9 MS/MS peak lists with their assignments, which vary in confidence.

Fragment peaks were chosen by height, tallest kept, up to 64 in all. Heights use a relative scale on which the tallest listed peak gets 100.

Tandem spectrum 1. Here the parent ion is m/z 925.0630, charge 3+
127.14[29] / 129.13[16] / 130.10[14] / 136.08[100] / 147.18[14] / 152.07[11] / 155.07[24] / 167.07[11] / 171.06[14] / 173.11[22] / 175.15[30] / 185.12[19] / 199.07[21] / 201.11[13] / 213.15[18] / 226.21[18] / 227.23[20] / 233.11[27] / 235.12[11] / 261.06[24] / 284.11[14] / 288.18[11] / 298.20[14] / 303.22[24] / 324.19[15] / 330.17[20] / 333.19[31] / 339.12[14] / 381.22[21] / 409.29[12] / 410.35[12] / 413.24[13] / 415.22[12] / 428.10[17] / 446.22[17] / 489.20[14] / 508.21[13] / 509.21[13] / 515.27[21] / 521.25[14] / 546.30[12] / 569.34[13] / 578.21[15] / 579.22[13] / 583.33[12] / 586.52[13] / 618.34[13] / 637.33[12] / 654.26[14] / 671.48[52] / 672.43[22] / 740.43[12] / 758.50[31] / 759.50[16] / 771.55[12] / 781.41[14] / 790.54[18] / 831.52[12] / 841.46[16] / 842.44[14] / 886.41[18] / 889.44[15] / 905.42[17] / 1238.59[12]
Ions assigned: no assignments
What it could be: no confident match

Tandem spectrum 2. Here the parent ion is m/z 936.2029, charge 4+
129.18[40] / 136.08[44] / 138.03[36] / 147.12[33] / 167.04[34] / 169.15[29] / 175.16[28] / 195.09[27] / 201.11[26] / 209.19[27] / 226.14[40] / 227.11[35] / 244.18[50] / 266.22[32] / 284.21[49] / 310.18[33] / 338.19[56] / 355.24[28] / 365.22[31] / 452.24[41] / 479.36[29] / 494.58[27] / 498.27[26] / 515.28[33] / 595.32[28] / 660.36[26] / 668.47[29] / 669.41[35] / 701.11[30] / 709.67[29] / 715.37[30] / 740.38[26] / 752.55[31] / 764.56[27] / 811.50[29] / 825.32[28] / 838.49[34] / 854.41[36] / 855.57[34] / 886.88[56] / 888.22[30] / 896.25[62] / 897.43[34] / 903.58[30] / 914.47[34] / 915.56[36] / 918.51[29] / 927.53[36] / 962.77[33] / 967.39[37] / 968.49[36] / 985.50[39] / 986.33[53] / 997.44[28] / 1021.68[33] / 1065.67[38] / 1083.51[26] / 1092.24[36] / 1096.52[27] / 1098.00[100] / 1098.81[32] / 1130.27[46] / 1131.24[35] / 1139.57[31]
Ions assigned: no assignments
What it could be: none found

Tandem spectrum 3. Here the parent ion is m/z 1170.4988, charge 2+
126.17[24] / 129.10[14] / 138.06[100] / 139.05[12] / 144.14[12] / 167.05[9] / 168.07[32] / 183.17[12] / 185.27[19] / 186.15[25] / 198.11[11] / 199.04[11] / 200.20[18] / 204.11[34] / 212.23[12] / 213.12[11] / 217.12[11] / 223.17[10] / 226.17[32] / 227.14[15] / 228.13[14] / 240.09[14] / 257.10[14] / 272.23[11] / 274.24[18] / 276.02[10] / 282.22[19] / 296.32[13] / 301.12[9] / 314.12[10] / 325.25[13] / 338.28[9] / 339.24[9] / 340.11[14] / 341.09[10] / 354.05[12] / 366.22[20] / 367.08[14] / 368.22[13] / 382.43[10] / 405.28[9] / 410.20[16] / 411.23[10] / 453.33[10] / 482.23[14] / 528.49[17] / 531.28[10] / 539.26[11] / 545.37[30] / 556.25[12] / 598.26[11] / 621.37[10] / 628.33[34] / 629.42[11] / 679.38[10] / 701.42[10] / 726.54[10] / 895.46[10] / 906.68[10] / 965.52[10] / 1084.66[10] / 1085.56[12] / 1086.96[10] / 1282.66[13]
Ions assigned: no assignments
What it could be: none found

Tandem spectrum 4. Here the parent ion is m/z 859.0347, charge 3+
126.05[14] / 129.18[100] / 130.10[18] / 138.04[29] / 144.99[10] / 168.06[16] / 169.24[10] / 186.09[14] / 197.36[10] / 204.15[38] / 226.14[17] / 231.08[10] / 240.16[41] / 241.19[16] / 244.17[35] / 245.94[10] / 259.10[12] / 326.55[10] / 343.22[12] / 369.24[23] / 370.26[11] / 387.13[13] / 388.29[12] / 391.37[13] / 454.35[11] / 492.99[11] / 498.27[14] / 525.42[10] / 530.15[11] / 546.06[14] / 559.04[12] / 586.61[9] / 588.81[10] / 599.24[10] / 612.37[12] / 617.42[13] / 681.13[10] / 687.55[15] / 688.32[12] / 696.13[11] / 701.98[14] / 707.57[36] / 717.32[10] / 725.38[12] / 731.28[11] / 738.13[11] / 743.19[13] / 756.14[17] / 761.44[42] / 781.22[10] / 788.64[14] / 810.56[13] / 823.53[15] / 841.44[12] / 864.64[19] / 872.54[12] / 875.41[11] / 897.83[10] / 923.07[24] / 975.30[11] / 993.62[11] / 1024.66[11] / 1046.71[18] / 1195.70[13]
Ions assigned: no assignments
What it could be: unknown

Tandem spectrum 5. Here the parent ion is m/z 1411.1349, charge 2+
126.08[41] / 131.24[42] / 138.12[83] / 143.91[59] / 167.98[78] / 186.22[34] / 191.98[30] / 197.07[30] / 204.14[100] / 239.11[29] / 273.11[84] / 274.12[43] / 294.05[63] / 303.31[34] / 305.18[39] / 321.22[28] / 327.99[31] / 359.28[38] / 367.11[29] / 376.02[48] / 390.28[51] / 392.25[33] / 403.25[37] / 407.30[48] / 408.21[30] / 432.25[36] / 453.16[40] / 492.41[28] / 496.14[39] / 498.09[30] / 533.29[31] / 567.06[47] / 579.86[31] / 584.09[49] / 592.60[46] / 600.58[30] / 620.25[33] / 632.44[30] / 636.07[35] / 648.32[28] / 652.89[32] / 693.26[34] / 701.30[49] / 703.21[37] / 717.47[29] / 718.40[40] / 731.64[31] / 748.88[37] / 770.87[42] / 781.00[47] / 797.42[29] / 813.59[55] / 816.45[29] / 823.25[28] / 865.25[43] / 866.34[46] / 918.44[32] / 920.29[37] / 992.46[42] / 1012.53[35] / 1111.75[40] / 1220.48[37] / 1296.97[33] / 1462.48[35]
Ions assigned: no assignments
What it could be: unidentified

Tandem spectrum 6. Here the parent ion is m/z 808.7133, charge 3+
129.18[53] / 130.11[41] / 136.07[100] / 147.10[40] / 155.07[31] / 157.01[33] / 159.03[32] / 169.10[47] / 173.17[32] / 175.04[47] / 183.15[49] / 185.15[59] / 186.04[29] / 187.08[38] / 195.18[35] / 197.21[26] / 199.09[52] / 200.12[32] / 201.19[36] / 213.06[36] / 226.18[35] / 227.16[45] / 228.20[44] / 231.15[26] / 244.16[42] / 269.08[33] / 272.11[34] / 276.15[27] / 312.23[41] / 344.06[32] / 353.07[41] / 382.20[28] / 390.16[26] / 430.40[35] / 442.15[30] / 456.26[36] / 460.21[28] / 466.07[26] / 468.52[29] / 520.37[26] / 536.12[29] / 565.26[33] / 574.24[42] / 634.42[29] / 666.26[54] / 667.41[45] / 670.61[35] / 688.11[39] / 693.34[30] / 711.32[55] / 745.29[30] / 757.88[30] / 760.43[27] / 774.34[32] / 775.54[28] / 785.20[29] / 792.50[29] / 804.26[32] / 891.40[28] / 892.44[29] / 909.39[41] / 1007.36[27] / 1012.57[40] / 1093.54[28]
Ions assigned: no assignments
What it could be: none found

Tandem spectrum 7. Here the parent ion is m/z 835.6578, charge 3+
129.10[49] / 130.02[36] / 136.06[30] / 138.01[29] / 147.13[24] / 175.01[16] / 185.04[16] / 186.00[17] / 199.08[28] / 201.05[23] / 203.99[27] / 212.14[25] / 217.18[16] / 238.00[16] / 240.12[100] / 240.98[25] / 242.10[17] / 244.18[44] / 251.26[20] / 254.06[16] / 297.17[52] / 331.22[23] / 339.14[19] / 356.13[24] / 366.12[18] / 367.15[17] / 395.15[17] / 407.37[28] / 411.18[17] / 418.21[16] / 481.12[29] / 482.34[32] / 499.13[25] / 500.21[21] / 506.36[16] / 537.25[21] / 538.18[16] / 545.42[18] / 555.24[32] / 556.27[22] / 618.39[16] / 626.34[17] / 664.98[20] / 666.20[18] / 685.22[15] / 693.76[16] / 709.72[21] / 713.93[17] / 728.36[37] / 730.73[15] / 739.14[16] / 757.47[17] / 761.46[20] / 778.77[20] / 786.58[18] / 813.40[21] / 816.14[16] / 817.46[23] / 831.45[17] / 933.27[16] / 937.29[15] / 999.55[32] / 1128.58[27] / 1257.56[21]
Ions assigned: no assignments
What it could be: none found

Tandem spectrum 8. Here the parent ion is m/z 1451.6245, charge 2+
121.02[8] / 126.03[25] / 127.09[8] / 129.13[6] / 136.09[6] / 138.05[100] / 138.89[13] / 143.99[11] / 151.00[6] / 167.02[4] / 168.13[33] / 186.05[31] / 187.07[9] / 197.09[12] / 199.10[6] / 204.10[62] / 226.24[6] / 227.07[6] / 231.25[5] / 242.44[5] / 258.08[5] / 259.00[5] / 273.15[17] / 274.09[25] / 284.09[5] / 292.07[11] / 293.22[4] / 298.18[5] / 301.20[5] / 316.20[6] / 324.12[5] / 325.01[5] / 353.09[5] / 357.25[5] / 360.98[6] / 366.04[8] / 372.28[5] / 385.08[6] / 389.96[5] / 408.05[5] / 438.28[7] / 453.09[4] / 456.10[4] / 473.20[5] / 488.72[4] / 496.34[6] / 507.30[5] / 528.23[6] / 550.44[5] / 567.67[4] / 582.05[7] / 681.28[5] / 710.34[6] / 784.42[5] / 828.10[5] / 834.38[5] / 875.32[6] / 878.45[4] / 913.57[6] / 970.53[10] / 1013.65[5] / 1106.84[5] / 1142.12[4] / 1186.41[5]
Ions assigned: no assignments
What it could be: unknown

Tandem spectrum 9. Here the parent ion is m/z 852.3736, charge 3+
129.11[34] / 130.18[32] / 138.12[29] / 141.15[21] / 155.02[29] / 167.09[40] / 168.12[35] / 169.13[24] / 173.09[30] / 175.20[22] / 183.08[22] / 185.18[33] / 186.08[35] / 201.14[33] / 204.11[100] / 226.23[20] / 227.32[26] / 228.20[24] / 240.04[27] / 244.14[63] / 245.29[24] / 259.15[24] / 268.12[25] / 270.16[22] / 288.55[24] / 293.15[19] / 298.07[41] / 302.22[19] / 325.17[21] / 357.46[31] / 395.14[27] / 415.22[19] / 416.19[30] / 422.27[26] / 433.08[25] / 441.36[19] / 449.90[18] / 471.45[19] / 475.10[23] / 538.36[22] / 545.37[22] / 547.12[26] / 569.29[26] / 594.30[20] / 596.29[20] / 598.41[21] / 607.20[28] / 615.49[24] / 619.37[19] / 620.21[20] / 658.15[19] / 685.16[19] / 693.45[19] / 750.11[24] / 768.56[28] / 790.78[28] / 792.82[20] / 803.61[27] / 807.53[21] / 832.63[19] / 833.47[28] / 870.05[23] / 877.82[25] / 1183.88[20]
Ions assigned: no assignments
What it could be: no confident match

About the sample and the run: Sample from Mus musculus. Instrument of acquisition: Orbitrap Fusion Lumos. MS2 resolution: low (0.5 m/z tolerance).